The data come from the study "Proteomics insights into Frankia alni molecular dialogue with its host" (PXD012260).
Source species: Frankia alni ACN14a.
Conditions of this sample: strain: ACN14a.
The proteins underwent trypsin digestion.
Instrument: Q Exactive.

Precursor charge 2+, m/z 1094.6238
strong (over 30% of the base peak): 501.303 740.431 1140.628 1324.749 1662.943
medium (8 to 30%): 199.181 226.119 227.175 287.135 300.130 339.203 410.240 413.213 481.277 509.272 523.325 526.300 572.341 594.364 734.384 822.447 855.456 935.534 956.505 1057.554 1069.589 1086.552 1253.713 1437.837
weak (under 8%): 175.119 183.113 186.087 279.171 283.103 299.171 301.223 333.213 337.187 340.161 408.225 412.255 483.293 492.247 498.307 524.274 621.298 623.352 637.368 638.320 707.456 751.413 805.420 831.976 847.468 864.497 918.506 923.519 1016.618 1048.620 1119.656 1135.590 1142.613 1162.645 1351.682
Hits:
  ILGQNPQLALALTDPAAPASVK - 0.99
Formula: C98H166N26O30
Calculated mass: 2187.2263 Da
Precursor mass error: +3.1 ppm
Intensity explained: 82%
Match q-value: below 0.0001
Protein match: ATP synthase subunit delta (atpH, Q0RDB1)
Taxon: Frankia alni
Stretches of unproven order: G3-Q4, P15-A16, P18-A19, S20-K22
Matched peaks:
* 186.087 = internal GQ
* 199.181 = a2
* 226.119 = internal PQ
* 227.175 = b2
* 299.171 = internal LGQ
* 300.130 = internal GQN
* 333.213 = y3
* 337.187 = internal PAAP
* 339.203 = internal PQL
* 340.161 = internal QNP
* 408.225 = internal PAAPA
* 410.240 = internal PQLA
* 412.255 = b4
* 413.213 = internal LGQN
* 483.293 = y5-H2O
* 498.307 = a5
* 501.303 = y5
* 509.272 = b5-NH3
* 523.325 = internal PQLAL
* 526.300 = b5
* 572.341 = y6
* 594.364 = internal PQLALA
* 623.352 = b6
* 734.384 = b7-NH3
* 740.431 = y8
* 751.413 = b7
* 831.976 = y17++
* 847.468 = b8-NH3
* 855.456 = y9
* 864.497 = b8
* 918.506 = b9-NH3
* 935.534 = b9
* 956.505 = y10
* 1048.620 = b10
* 1069.589 = y11
* 1119.656 = b11
* 1140.628 = y12
* 1253.713 = y13
* 1324.749 = y14
* 1437.837 = y15
* 1662.943 = y17